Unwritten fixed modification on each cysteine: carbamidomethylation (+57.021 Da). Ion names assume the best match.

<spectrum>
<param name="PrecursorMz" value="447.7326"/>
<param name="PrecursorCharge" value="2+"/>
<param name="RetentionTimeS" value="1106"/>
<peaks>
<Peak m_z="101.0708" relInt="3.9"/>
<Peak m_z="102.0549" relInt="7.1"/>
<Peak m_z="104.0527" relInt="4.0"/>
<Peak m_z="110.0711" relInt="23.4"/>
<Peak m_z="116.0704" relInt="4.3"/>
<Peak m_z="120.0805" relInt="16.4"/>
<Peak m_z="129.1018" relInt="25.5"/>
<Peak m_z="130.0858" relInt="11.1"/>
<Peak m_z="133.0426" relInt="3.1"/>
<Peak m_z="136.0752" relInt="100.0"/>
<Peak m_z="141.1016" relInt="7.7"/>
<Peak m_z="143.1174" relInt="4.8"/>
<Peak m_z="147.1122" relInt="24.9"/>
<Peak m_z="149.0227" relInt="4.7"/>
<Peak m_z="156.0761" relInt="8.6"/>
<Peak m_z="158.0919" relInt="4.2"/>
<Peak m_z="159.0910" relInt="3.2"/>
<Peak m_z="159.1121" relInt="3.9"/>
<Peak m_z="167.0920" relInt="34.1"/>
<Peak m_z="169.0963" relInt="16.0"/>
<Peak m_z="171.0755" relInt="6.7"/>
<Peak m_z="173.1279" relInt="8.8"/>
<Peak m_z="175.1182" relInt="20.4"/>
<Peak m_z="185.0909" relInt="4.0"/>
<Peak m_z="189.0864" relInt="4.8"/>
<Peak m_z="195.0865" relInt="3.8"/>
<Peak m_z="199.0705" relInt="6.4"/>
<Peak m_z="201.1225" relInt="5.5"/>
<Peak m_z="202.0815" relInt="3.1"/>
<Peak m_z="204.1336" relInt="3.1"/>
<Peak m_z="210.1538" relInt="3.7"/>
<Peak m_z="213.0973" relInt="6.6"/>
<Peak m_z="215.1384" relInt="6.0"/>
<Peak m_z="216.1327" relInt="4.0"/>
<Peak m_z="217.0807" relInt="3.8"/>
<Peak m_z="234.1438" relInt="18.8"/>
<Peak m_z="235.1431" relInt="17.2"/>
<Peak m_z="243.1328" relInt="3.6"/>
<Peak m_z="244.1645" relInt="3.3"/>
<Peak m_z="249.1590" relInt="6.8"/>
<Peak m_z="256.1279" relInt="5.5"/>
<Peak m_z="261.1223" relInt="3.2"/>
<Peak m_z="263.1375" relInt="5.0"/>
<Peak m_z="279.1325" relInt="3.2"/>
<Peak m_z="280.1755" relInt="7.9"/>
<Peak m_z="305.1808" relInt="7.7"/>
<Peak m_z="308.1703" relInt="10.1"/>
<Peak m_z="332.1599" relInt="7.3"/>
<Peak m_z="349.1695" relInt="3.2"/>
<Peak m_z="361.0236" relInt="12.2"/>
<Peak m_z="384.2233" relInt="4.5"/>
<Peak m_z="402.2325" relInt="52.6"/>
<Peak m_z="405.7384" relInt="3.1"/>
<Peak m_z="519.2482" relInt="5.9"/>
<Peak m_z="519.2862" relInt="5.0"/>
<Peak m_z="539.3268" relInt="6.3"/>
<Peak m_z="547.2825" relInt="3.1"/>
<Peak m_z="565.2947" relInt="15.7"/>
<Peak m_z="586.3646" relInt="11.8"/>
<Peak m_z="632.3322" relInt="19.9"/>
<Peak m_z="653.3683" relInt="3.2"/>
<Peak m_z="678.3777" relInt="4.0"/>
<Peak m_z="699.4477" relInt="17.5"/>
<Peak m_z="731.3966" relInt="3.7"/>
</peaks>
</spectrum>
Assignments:
* 147.11 = y1
* 234.14 = y2
* 305.18 = y3
* 402.23 = y4
* 565.29 = y5
* 678.38 = y6
* 217.08 = b2
* 129.10 = y1-H2O
* 130.09 = y1-NH3
* 216.13 = y2-H2O
* 384.22 = y4-H2O
* 547.28 = y5-H2O
* 199.07 = b2-H2O
* 102.05 = a1
* 189.09 = a2
* 256.13 = internal PAS
* 332.16 = internal YPA
* 136.08 = imm Y
Likeliest peptide: ESLYPASK [0.99]
Modifications: none | Monoisotopic mass: 893.4494 Da | Error: +1.3 ppm | Bonds covered: 6 of 7 | Termini: one end was not made by the enzyme

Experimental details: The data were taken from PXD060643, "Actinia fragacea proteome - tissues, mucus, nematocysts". Species: Actinia fragacea. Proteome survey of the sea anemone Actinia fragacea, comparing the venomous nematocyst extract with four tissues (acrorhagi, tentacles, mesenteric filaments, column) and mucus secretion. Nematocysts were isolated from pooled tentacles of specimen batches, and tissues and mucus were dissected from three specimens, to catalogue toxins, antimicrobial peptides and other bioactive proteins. The sample: extract: SDT buffer protein extract, trypsin digest. For digestion, trypsin was used. Spectrometer: Q Exactive HF.